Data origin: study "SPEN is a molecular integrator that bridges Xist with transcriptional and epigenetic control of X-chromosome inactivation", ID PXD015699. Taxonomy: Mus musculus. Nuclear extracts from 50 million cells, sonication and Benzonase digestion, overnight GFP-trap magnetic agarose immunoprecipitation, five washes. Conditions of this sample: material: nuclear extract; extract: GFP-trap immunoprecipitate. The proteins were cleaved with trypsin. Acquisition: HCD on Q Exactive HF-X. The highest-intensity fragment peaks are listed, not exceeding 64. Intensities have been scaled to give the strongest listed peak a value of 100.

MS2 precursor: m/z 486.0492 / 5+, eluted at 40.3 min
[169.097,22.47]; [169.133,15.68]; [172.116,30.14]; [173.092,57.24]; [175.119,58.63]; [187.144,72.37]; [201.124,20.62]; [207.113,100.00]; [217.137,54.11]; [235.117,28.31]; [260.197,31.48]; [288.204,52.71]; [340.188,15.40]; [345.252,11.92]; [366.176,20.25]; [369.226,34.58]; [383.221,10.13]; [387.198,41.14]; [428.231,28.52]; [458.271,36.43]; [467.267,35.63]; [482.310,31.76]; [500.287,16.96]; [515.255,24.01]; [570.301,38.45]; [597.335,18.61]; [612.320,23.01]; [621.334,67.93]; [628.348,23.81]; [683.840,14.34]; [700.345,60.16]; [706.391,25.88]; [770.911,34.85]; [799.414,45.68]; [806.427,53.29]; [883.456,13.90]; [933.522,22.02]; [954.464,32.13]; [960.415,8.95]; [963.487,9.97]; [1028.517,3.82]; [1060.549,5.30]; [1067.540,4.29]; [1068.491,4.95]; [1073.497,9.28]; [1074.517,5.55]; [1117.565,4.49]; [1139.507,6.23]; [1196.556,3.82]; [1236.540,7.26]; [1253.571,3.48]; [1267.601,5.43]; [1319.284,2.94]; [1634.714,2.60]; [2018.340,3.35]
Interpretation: MIDLHPHLNTHGPPHTLQPDR
Estimated confidence: 90%
Runners-up: none
Molecular formula: C106H164N34O30S
Calculated monoisotopic mass: 2425.2073 Da
Matched intensity: 17%
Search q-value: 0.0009
Observed mass: 2425.210 Da
Residues whose order the peaks leave open: M1-H11, P14-T16, P19-D20
Ions assigned: 175.12: y1, 217.14: a2, 387.20: y3, 515.26: y4, 628.35: y5, 683.84: b12^2, 963.49: y8, 1060.55: y9, 1117.57: y10